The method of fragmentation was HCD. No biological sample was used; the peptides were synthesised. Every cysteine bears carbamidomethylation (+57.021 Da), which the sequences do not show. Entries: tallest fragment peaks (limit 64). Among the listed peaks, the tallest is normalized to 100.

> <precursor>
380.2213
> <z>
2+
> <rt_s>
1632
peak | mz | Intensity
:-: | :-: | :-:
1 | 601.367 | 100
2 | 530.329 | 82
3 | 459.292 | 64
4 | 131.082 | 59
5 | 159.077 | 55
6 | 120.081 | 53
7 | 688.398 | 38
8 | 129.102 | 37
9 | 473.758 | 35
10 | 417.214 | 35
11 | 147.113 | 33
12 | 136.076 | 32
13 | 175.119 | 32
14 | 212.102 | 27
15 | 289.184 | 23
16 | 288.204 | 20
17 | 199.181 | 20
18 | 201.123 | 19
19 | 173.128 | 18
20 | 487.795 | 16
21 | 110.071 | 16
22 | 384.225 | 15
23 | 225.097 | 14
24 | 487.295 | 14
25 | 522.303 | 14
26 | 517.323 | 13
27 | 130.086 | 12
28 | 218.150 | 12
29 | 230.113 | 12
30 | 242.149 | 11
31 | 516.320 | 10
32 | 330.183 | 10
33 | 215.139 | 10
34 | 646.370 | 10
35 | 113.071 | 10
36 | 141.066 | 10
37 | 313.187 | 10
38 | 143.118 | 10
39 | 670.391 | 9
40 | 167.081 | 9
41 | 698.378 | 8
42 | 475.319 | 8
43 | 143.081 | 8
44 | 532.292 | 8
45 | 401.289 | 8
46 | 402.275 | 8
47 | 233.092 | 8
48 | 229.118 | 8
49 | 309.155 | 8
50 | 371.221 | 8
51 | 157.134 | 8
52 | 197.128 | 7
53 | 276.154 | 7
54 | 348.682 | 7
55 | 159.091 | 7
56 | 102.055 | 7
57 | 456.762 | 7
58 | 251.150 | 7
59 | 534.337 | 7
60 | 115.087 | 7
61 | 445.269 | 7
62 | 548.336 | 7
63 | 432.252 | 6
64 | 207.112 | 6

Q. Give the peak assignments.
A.
internal-AA-CO: 115.087
y1-H2O+: 129.102
y1-NH3+: 130.086
a2+: 131.082
b2-H2O+: 141.066
internal-AA: 143.081
y1+: 147.113
b2+: 159.077
y2-NH3+: 201.123
b3-H2O+: 212.102
y2+: 218.150
b3+: 230.113
internal-AGL: 242.149
y3+: 289.184
internal-AAGL: 313.187
y4+: 402.275
y5+: 459.292
y6+: 530.329
y7+: 601.367
y8-H2O+: 670.391
y8+: 688.398

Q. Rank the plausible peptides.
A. ASAAGLAAK
Est. probability: 99%